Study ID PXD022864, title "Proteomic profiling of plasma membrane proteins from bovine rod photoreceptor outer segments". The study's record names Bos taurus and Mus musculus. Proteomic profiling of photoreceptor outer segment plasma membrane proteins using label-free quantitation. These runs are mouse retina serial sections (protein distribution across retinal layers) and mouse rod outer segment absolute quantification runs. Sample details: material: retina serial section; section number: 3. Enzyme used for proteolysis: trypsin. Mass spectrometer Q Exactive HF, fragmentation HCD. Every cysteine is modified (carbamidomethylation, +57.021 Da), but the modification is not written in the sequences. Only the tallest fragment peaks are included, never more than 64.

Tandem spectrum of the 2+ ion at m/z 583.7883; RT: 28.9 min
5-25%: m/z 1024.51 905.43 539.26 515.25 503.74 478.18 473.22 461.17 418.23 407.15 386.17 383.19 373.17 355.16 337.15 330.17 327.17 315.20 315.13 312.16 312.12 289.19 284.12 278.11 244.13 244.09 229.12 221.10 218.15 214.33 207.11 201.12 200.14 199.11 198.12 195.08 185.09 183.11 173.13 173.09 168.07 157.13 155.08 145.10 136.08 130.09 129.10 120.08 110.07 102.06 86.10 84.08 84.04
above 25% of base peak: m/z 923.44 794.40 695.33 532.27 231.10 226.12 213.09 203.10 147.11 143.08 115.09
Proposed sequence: AATEVYNEAAK
Conf.: firm
Calculated monoisotopic mass: 1165.5615 Da | Matched intensity: 80% | Cleavages seen: 9 of 10 | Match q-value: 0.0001 | Protein: BBSome complex member BBS4 (Bbs4, Q8C1Z7) | Precursor neutral mass: 1165.562 Da | Order not shown by the fragments: none
Assignments: imm(E-H2O) at 84.04, imm(K-NH3) at 84.08, imm(E) at 102.06, a2 at 115.09, y1-H2O at 129.10, y1-NH3 at 130.09, imm(Y) at 136.08, b2 at 143.08, internal AT-CO at 145.10, y1 at 147.11, internal AT-H2O at 155.08, internal AT at 173.09, y2-H2O at 200.14, y2-NH3 at 201.12, internal TE-CO at 203.10, internal TE-H2O at 213.09, y2 at 218.15, b3-H2O at 226.12, internal EV at 229.12, internal TE at 231.10, internal NE at 244.09, b3 at 244.13, internal YN at 278.11, y3 at 289.19, internal TEV-H2O at 312.16, internal NEA at 315.13, internal TEV at 330.17, b4-H2O at 355.16, b4 at 373.17, internal NEAA at 386.17, internal YNE at 407.15, y4 at 418.23, y9-H2O++ at 503.74, y5-NH3 at 515.25, y5 at 532.27, y10-H2O++ at 539.26, y6 at 695.33, y7 at 794.40, y8-H2O at 905.43, y8 at 923.44